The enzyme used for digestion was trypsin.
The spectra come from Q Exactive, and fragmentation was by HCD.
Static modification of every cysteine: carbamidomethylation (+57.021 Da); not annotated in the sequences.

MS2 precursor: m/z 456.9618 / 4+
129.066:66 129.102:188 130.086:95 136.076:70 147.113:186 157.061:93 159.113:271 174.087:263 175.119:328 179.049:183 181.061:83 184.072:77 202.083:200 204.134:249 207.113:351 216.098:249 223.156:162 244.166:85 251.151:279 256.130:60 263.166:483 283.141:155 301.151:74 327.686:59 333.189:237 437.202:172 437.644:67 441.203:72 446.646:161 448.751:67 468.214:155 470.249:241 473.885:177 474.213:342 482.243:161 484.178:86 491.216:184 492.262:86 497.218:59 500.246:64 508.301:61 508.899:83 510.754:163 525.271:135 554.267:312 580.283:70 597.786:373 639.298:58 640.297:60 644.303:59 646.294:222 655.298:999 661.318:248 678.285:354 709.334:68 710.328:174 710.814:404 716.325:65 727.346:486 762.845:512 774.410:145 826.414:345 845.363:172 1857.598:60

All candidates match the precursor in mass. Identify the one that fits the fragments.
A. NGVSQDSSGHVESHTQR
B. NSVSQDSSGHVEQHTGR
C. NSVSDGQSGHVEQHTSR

B fits best. Ion matches (b and y): 1 for A, 15 for B and 5 for C.

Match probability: 99%
Fragment annotation: 174.087 [a2], 175.119 [y1], 184.072 [b2-H2O], 202.083 [b2], 216.098 [internal SQ], 283.141 [b3-H2O], 301.151 [b3], 333.189 [y3], 437.202 [y12(3+)], 470.249 [y4], 482.243 [y8(2+)], 508.899 [y14(3+)], 510.754 [y9(2+)], 554.267 [y10(2+)], 597.786 [y11(2+)], 646.294 [y12-H2O(2+)], 655.298 [y12(2+)], 709.334 [y6-H2O], 710.328 [y6-NH3], 710.814 [y13-NH3(2+)], 727.346 [y6], 762.845 [y14(2+)], 826.414 [y7]